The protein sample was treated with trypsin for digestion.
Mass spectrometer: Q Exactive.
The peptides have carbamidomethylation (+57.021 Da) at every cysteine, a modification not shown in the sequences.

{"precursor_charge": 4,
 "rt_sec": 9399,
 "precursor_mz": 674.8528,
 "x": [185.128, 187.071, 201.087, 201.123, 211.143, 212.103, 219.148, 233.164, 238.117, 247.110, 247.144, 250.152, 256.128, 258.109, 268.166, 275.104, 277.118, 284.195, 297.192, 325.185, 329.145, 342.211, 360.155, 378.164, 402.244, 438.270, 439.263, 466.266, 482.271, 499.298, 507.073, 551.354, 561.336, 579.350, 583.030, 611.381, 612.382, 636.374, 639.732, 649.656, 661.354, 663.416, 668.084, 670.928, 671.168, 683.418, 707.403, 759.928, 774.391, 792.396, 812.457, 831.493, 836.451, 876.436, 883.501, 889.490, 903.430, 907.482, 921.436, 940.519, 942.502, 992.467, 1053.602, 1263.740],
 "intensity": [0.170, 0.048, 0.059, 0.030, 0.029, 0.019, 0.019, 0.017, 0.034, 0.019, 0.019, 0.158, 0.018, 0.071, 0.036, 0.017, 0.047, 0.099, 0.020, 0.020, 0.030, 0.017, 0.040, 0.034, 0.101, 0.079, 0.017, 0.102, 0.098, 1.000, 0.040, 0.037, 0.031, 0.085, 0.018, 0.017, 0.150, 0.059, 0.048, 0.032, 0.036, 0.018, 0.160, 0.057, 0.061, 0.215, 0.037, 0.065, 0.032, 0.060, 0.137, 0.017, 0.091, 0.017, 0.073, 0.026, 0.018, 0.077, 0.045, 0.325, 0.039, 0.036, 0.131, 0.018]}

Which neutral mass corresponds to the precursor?
First m/z − 1.00728, then × 4: 2695.382 Da.

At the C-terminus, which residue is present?
Arginine, i.e. R.

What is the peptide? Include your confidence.
AIVFETMEAGEPTGPILGAEALPGGLR - 99%

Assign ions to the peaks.
402.24	y_4
499.30	y_5
250.15	y_5^2+
612.38	y_6
683.42	y_7
342.21	y_7^2+
812.46	y_8
883.50	y_9
940.52	y_10
1053.60	y_11
1263.74	y_13
759.93	y_16^2+
185.13	b_2
284.20	b_3
661.35	b_6
792.40	b_7
921.44	b_8
992.47	b_9
482.27	y_5-NH3
774.39	b_7-H2O
903.43	b_8-H2O
187.07	internal-GE
201.09	internal-EA
211.14	internal-PI
212.10	internal-PGG
219.15	internal-VF-CO
238.12	internal-PTG-H2O
247.14	internal-VF
256.13	internal-PTG
258.11	internal-EAG
268.17	internal-GPI
277.12	internal-FE
325.19	internal-LPGG
329.15	internal-GAEA
360.16	internal-FET-H2O
378.16	internal-FET
466.27	internal-PTGPI
579.35	internal-PTGPIL

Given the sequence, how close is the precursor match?
The theoretical value, m/z 674.8546, yields a relative error of -2.6 ppm.

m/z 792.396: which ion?
The signal at m/z 792.396 is annotated b_7: the first 7 residues (AIVFETM), charge 1+.